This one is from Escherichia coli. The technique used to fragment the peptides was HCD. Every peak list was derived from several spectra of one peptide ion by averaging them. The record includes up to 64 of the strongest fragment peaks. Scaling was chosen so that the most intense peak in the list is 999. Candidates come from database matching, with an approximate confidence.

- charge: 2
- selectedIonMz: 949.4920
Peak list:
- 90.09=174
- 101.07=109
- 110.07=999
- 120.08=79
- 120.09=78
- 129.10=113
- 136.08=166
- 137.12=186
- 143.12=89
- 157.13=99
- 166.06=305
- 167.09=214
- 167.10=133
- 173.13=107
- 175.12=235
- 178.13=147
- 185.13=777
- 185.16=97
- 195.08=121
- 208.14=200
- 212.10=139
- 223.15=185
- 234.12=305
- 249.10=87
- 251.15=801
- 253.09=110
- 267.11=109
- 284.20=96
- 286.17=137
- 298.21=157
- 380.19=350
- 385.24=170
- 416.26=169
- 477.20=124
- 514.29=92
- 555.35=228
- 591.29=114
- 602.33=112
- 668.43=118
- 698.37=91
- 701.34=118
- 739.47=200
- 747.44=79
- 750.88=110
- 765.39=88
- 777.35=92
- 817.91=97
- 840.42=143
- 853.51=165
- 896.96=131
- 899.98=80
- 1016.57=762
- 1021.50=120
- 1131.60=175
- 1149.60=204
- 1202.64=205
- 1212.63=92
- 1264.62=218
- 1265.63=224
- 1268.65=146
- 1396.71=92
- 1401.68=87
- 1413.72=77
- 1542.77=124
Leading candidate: (succ)-IAIVHDKQQYGEGLAR
Estimated probability: 0.99
Other possibilities: none close
PTMs: succinylation on the N-terminus
Chemical formula: C83H132N24O27
Calculated monoisotopic mass: 1896.9694 Da
Explained intensity: 26%
Cleavages seen: 9 of 15
Species: Escherichia coli
Assigned peaks: 101.07 = Imm-Q, 110.07 = Imm-H, 136.08 = Imm-Y, 175.12 = y1, 284.20 = int AIV, 416.26 = y4, 602.33 = y6, 701.34 = y12^2+, 750.88 = y13^2+, 765.39 = y7, 817.91 = b14-H2O^2+, 1021.50 = y9, 1149.60 = y10, 1264.62 = y11, 1265.63 = y11 M+1, 1401.68 = y12